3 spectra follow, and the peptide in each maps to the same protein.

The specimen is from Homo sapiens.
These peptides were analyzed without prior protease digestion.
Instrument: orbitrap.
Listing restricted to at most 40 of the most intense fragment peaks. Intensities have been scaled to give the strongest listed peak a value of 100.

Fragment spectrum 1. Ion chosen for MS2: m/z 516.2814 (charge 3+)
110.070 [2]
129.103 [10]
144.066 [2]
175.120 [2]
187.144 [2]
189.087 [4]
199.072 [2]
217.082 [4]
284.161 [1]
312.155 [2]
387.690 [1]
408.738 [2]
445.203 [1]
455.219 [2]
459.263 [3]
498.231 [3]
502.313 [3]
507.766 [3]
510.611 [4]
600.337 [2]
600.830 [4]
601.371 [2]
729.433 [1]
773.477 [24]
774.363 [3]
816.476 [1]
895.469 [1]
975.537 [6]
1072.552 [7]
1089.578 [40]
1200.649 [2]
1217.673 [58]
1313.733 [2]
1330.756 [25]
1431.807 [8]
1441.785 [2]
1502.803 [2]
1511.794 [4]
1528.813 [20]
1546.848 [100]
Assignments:
175.12  y(1) +R
773.48  y(6)
975.54  y(8) +SD
1089.58  y(9) +N
1217.67  y(10) +K
1330.76  y(11) +I
1431.81  y(12) +T
217.08  b(2) +DT
774.36  b(7)
387.69  b(7)^2+
1072.55  y(9)-NH3
1200.65  y(10)-NH3
600.34  y(10)-H2O^2+
600.83  y(10)-NH3^2+
1313.73  y(11)-NH3
199.07  b(2)-H2O
312.16  b(3)-H2O
189.09  a(2)
510.61  prec-NH3^3+
445.20  int KNSD
Peptide call: DTIKNSDKNVRTR, 99%

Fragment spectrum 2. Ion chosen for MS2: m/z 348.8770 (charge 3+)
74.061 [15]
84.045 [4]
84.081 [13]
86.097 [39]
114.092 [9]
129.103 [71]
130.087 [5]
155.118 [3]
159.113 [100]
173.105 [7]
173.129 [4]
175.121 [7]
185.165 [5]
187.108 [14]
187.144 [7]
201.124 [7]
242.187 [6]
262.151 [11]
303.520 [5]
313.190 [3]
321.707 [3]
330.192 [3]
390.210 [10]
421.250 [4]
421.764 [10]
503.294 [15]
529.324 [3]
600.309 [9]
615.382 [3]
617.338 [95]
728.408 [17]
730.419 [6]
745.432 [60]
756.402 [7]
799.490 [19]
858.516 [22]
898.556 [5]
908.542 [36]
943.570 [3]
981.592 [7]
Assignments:
175.12  y(1) +R
262.15  y(2) +S
390.21  y(3) +Q
503.29  y(4) +L
617.34  y(5) +N
745.43  y(6) +K
858.52  y(7) +I
187.11  b(2) +SV
600.31  y(5)-NH3
728.41  y(6)-NH3
421.25  y(7)-NH3^2+
159.11  a(2)
242.19  int IK
84.05  imm. Q-NH3
84.08  imm. K-NH3
86.10  imm. L/I
Peptide call: SVIKNLQSR, 99%

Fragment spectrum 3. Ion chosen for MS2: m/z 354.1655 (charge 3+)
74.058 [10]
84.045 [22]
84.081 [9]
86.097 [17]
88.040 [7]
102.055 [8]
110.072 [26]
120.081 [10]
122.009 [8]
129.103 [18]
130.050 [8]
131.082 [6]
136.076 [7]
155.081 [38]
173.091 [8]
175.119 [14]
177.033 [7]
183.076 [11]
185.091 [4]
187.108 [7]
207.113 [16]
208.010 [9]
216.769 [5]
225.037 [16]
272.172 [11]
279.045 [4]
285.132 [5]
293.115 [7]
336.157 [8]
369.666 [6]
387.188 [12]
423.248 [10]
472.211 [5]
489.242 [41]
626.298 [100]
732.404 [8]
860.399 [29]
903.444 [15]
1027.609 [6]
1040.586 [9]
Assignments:
175.12  y(1) +R
489.24  y(4) +GQE
626.30  y(5) +H
387.19  y(6)^2+ +F
860.40  y(7) +S
472.21  y(4)-NH3
183.08  b(2)-H2O
102.06  a(1)
173.09  a(2)
84.05  imm. E-H2O
110.07  imm. H
120.08  imm. F
Peptide call: EASFHGQER, 99%

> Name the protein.
Telomere-associated protein RIF1 (RIF1, Q5UIP0).